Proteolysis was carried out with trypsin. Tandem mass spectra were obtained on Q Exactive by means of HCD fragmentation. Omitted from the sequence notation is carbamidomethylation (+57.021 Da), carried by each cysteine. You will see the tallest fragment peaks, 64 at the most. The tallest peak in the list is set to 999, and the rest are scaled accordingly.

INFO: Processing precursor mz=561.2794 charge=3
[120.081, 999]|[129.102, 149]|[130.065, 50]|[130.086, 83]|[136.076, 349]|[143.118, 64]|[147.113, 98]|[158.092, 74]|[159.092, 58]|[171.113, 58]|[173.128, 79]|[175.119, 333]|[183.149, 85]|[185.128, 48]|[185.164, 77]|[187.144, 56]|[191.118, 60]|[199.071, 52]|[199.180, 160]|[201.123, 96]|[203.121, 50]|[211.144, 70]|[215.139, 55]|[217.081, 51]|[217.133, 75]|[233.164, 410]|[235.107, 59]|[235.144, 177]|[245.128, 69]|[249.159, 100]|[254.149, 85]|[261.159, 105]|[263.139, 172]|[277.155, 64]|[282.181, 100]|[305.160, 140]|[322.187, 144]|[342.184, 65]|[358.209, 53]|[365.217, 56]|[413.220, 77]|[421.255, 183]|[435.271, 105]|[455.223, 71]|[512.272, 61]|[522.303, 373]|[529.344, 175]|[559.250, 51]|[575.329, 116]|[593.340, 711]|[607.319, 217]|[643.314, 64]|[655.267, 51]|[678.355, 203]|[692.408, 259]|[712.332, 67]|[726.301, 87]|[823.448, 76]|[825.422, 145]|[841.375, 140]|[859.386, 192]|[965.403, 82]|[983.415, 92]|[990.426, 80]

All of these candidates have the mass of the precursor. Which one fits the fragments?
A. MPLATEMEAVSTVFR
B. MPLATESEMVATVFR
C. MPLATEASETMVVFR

Option B.

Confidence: 0.99
Peak assignments: y1 = 175.119; y2 = 322.187; y3 = 421.255; y4 = 522.303; y5 = 593.340; y6 = 692.408; y7 = 823.448; b3 = 342.184; b4 = 413.220; b6 = 643.314; b8 = 859.386; b9 = 990.426; y1-NH3 = 158.092; y2-NH3 = 305.160; y5-H2O = 575.329; b7-H2O = 712.332; b8-H2O = 841.375; VA-CO internal = 143.118; VA internal = 171.113; TV-CO internal = 173.128; PL-CO internal = 183.149; LA internal = 185.128; ES-H2O internal = 199.071; TV internal = 201.123; PL internal = 211.144; ES internal = 217.081; PLA internal = 282.181; PLATE internal = 512.272; imm(F) = 120.081